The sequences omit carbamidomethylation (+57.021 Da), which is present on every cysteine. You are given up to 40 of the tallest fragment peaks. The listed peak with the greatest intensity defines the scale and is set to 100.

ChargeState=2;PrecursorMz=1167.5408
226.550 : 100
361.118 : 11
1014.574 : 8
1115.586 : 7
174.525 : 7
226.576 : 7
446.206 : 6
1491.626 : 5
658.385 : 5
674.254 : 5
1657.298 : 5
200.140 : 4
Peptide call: MDNIAGDGDCGLTLQDGANGVLK (about even, 60%)
Measured neutral mass: 2333.067 Da
Interpreted peaks:
226.550 : 100 <unknown>
361.118 : 11 <b3>
1014.574 : 8 <y10>
1115.586 : 7 <y11>
174.525 : 7 <unknown>
226.576 : 7 <unknown>
446.206 : 6 <unknown>
1491.626 : 5 <unknown>
658.385 : 5 <y7>
674.254 : 5 <unknown>
1657.298 : 5 <unknown>
200.140 : 4 <unknown>

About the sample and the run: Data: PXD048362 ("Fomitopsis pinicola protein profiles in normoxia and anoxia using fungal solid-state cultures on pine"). The sample derives from Fomitopsis pinicola. Cleaved with trypsin. The measurements were made on Orbitrap Exploris 480.